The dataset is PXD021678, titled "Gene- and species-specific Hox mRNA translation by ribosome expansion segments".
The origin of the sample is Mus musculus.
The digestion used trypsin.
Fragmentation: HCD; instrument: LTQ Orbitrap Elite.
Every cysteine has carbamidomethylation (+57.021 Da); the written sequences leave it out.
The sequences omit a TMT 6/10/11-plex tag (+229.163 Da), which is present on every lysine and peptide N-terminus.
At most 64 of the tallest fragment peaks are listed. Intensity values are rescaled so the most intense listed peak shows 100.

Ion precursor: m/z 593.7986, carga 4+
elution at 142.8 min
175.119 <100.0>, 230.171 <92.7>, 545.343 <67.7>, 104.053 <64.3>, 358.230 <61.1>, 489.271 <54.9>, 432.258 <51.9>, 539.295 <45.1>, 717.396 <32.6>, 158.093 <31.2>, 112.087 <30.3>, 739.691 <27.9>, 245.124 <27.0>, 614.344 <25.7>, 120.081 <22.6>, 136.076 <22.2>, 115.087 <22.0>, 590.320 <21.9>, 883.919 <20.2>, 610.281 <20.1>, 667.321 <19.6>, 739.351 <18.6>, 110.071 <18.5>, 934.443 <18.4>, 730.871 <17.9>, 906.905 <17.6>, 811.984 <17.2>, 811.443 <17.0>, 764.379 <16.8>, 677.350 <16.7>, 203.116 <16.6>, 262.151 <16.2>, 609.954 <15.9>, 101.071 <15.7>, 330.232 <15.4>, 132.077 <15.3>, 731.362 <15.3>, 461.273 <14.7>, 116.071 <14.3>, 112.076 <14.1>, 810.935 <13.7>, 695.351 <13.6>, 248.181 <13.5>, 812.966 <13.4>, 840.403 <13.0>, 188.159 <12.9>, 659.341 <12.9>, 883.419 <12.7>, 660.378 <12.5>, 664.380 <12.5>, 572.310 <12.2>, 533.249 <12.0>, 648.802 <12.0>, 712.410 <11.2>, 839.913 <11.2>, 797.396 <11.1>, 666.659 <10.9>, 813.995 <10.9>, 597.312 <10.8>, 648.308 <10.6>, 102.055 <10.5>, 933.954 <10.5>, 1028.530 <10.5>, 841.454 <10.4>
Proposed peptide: GAMTSSMERDFGRGDIGLSR - confident, 99%
Modifications: only the fixed ones; Molecular formula: C94[13C]4H163N30[15N]O33S2; Theoretical neutral mass: 2371.1576 Da; Matched intensity: 65%; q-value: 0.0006; Source protein: Myelin expression factor 2 (Myef2, Q8C854); Taxon: Mus musculus; Precursor neutral mass: 2371.165 Da
Labelled peaks: 102.055 imm E | 104.053 imm M | 112.087 imm R-NH3 | 120.081 imm F | 158.093 y1-NH3 | 175.119 y1 | 230.171 tag ion | 245.124 y2-NH3 | 262.151 y2 | 330.232 a2 | 358.230 b2 | 432.258 y4 | 461.273 a3 | 489.271 b3 | 539.295 y10++ | 545.343 y5 | 572.310 b4-H2O | 590.320 b4 | 609.954 b15+++ | 648.308 b10++ | 659.341 b5-H2O | 660.378 y6 | 666.659 b17+++ | 677.350 b5 | 717.396 y7 | 730.871 y13-NH3++ | 764.379 b6 | 839.913 y15-NH3++ | 883.419 y16-NH3++ | 883.919 y16-NH3++ isotope | 933.954 y17-NH3++